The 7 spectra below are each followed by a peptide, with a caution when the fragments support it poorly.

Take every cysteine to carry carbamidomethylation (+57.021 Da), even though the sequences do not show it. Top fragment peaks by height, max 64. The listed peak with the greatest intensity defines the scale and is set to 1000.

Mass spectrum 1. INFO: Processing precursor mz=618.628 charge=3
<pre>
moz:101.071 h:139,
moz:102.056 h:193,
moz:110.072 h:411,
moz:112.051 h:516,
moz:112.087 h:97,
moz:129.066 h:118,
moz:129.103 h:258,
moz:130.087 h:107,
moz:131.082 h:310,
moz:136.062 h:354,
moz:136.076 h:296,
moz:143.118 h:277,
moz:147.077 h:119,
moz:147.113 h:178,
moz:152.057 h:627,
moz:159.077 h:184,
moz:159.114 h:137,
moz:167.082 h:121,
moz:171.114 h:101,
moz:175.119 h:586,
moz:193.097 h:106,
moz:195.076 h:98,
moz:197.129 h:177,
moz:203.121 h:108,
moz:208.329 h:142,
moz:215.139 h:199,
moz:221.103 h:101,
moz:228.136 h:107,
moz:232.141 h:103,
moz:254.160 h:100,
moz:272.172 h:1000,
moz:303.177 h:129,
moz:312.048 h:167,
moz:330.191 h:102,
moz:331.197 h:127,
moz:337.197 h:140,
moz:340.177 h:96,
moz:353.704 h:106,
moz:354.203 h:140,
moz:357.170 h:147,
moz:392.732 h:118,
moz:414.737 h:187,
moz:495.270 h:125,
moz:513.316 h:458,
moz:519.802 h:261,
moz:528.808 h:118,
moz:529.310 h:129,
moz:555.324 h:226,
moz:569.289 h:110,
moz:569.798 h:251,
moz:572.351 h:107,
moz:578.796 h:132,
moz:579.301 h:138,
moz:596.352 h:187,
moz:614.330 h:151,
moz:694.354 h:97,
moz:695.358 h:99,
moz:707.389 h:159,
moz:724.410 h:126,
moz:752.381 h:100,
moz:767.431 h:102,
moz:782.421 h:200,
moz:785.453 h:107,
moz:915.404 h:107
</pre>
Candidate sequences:
1. SAPRT[Phospho]PGVSVQT[Phospho]PLAGR	75%
2. SAPRTPGVS[Phospho]VQT[Phospho]PLAGR	15%
These differ only in where the modification sits.
Identified fragments (top candidate): y1 175.119, y2 232.141, y3 303.177, y5 513.316, b2 159.077, y6-H3PO4 596.352, y7-H3PO4 724.410, b5-H3PO4 495.270, b9-H2O 915.404, a2 131.082, a3 228.136, Q immonium 101.071, R-NH3 immonium 112.087

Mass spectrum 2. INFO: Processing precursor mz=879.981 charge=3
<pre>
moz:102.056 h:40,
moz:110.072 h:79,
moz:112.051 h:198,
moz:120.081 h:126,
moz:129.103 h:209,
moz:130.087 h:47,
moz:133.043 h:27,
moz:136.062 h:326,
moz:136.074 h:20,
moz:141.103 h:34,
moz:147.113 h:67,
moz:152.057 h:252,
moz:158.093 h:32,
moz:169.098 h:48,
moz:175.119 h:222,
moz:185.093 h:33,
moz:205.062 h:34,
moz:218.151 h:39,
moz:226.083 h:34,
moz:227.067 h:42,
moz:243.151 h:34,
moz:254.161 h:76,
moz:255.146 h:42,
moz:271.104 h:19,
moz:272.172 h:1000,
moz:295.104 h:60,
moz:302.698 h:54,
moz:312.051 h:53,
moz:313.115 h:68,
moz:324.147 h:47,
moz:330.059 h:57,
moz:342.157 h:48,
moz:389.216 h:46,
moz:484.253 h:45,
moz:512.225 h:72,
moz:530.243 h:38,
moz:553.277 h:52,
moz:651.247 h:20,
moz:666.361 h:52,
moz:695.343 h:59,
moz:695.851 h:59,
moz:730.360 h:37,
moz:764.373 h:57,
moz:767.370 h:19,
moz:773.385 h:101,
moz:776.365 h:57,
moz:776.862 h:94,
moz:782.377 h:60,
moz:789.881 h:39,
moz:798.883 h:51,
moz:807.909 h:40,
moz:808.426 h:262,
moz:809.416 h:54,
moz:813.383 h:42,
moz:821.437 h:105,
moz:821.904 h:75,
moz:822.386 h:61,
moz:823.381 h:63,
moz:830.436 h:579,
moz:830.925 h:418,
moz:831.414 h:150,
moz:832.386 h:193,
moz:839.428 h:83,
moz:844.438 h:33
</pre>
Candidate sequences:
1. GFHSTPAASGDEDS[Phospho]DCCLS[Phospho]PDPR	30%
2. GFHSTPAAS[Phospho]GDEDSDCCLS[Phospho]PDPR	25%
3. GFHST[Phospho]PAASGDEDSDCCLS[Phospho]PDPR	20%
4. GFHS[Phospho]TPAASGDEDSDCCLS[Phospho]PDPR	10%
These differ only in where the modification sits.
Identified fragments (top candidate): y1 175.119, y2 272.172, y4 484.253, y5 651.247, b3 342.157, y1-NH3 158.093, y2-H2O 254.161, y2-NH3 255.146, y5-H3PO4 553.277, y6-H3PO4 666.361, b3-H2O 324.147, b5-H2O 512.225, E immonium 102.056, H immonium 110.072, F immonium 120.081, C(cam) immonium 133.043

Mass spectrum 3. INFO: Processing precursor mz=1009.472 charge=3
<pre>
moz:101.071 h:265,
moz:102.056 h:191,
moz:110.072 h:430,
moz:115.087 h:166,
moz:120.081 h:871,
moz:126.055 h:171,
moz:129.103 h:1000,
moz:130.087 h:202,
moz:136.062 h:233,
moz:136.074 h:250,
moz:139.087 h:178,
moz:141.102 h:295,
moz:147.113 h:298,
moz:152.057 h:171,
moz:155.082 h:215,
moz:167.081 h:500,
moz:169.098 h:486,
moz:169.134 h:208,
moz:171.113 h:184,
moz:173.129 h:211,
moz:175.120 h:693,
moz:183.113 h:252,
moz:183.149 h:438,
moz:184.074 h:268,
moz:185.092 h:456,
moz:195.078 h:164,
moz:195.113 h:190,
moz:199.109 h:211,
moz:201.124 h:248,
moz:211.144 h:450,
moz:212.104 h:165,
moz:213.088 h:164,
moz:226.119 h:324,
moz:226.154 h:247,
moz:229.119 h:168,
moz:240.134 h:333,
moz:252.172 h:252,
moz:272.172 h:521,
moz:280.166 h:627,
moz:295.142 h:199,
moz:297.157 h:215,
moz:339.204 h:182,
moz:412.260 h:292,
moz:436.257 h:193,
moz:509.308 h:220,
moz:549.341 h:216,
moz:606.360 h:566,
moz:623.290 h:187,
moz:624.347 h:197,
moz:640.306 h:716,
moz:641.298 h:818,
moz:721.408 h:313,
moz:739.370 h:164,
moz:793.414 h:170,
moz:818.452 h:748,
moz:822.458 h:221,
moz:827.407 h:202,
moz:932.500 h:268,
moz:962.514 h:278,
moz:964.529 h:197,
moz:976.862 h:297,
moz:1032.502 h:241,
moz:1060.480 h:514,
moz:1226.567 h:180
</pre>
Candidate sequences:
1. HRDSASSFTAPS[Phospho]PPTAASFVNPPPPSPAR	60%
2. HRDSASSFTAPSPPTAAS[Phospho]FVNPPPPSPAR	20%
3. HRDSASSFTAPSPPT[Phospho]AASFVNPPPPSPAR	5%
These differ only in where the modification sits.
Identified fragments (top candidate): y1 175.120, y6 624.347, y7 721.408, y8 818.452, y9 932.500, b10 1060.480, b12-H3PO4 1226.567, H immonium 110.072, F immonium 120.081

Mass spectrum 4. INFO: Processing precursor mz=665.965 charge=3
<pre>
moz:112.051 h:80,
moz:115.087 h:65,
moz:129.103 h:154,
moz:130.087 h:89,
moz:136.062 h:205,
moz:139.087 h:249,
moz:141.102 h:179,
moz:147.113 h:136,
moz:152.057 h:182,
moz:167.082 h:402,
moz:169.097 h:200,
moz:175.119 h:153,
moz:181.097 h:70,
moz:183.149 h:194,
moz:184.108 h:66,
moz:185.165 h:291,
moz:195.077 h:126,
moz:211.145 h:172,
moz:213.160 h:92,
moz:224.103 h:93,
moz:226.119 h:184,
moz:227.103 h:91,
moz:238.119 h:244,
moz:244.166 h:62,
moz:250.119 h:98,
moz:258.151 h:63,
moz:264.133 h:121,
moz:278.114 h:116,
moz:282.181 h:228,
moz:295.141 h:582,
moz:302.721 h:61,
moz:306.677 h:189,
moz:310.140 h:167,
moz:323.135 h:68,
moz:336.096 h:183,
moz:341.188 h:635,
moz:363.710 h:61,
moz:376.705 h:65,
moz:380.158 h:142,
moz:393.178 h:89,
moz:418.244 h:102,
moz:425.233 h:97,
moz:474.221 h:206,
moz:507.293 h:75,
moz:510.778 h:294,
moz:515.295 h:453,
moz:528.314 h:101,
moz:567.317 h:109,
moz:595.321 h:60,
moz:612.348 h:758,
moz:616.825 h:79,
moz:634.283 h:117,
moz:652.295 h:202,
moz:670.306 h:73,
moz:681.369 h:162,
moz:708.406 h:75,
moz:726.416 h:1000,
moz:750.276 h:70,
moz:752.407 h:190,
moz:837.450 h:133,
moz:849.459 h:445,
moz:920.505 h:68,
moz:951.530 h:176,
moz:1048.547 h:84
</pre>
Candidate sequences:
1. ASTPETT[Phospho]PLAPAS[Phospho]PPATAR	35%
2. AST[Phospho]PETTPLAPAS[Phospho]PPATAR	35%
3. AS[Phospho]TPETTPLAPAS[Phospho]PPATAR	15%
4. ASTPET[Phospho]TPLAPAS[Phospho]PPATAR	10%
These differ only in where the modification sits.
Identified fragments (top candidate): y1 175.119, y4 418.244, y5 515.295, y5(2+) 258.151, y6 612.348, y6(2+) 306.677, y9(2+) 474.221, y6-NH3 595.321, y7-H3PO4 681.369, y7-H3PO4(2+) 341.188, y8-H3PO4 752.407, y8-H3PO4(2+) 376.705, y9-H3PO4 849.459, y9-H3PO4(2+) 425.233, y10-H3PO4 920.505, b7-H3PO4 670.306, b7-H2O 750.276, int. PLA 282.181, int. PAS[Phospho] 336.096

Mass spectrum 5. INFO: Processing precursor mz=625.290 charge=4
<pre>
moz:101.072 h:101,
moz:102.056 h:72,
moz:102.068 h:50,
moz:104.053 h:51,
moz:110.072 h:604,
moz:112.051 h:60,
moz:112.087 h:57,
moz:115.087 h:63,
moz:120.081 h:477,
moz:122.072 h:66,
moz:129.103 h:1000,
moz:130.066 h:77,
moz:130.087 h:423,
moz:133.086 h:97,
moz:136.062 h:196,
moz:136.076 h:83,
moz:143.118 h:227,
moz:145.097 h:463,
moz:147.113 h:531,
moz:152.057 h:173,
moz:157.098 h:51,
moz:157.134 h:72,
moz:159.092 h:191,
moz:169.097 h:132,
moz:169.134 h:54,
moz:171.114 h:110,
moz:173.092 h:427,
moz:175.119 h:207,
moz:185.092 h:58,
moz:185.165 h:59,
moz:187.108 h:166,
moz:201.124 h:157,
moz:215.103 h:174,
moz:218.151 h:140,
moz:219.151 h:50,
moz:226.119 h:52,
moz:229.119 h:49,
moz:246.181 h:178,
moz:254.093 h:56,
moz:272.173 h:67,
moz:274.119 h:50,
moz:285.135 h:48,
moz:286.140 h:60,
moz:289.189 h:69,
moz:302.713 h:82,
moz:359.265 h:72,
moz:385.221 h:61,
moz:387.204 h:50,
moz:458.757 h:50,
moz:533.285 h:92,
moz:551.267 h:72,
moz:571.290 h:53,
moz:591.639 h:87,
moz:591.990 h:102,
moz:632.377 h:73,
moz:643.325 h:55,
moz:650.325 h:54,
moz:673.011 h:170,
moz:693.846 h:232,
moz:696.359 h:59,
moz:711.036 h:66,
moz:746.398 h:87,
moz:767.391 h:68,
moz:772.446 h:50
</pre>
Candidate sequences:
1. TALPS[Phospho]RTHS[Phospho]RAEDFHSWLVK	45%
2. TALPSRT[Phospho]HS[Phospho]RAEDFHSWLVK	25%
3. TALPS[Phospho]RT[Phospho]HSRAEDFHSWLVK	20%
These differ only in where the modification sits.
Identified fragments (top candidate): y1 147.113, y2 246.181, y3 359.265, y5 632.377, y6(2+) 385.221, y7(2+) 458.757, b2 173.092, y1-H2O 129.103, y1-NH3 130.087, a2 145.097, int. SWL 387.204, E immonium 102.056, H immonium 110.072, R-NH3 immonium 112.087, F immonium 120.081, W immonium 159.092

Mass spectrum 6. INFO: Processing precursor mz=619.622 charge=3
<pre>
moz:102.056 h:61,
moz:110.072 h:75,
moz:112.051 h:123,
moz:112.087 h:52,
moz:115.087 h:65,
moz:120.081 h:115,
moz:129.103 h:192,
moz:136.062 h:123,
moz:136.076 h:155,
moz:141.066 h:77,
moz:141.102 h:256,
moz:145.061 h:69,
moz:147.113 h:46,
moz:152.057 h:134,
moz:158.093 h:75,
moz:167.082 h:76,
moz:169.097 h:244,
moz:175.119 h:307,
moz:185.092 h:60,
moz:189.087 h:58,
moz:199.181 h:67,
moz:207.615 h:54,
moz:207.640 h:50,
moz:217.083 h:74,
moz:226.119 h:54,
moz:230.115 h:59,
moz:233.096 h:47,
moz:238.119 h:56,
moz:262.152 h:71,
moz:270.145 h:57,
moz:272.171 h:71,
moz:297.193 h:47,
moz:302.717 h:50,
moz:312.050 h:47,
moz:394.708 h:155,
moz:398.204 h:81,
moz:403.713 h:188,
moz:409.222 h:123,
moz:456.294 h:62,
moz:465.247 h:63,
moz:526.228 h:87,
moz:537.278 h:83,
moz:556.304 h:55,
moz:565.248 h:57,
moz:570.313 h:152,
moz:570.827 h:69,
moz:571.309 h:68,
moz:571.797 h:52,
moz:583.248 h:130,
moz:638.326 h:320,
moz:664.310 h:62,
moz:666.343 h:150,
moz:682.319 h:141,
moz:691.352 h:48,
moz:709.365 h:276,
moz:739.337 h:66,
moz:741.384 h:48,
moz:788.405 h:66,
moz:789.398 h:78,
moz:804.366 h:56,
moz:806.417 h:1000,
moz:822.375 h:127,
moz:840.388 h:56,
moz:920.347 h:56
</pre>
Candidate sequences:
1. SGSGS[Phospho]PAGVGTLPATQFSR	80%
2. SGS[Phospho]GSPAGVGTLPATQFSR	10%
These differ only in where the modification sits.
Identified fragments (top candidate): y1 175.119, y2 262.152, y3 409.222, y4 537.278, y5 638.326, y6 709.365, y7 806.417, y7(2+) 403.713, b2 145.061, y1-NH3 158.093, y6-H2O 691.352, y7-H2O 788.405, y7-NH3 789.398, y7-H2O(2+) 394.708, b7-H3PO4 526.228, b8-H3PO4 583.248, b9-H3PO4 682.319, b10-H3PO4 739.337, b11-H3PO4 840.388, b11-H2O 920.347, int. PA-CO 141.102, int. PA 169.097, int. PAG 226.119, int. TQ 230.115, int. PAT 270.145, int. PATQ 398.204, R-NH3 immonium 112.087, F immonium 120.081

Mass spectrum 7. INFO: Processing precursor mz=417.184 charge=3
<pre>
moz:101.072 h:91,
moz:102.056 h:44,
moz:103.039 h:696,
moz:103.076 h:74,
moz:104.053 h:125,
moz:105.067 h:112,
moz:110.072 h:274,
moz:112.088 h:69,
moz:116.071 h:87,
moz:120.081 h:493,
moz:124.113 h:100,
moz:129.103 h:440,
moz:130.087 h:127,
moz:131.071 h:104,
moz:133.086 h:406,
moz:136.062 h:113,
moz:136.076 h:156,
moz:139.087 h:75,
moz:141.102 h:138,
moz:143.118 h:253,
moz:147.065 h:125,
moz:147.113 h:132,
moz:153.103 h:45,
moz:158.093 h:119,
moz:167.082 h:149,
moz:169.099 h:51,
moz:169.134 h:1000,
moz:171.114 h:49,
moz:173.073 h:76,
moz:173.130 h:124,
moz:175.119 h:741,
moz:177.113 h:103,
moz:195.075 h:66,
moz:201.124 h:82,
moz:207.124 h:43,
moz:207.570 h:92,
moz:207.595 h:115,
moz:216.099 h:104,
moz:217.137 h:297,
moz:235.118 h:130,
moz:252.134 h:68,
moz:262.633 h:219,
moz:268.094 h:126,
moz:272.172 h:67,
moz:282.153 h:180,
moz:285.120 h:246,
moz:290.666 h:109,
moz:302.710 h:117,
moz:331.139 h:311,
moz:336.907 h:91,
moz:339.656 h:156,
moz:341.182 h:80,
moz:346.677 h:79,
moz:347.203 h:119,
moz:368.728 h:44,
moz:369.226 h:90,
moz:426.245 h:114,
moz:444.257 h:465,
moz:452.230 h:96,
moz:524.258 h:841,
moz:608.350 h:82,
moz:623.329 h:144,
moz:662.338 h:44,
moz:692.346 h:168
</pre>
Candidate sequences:
1. LMSQS[Phospho]VPHDR	85%
Molecular formula: C48H81N16O19PS; Matched intensity: 27%
Identified fragments: y1 175.119, y4 524.258, y4(2+) 262.633, y5 623.329, y1-NH3 158.093, y6-H3PO4 692.346, y6-H3PO4(2+) 346.677, a2 217.137, Q immonium 101.072, M immonium 104.053, H immonium 110.072, R-NH3 immonium 112.088

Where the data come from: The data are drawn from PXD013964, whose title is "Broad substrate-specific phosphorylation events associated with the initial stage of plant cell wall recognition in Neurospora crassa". This sample is of Neurospora crassa origin. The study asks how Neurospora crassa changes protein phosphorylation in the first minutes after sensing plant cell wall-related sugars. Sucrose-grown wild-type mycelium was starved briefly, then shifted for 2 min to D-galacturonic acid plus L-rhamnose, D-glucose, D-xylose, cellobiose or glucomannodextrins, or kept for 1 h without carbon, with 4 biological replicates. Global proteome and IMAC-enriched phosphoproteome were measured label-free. The digestion used trypsin. Instrument: Q Exactive.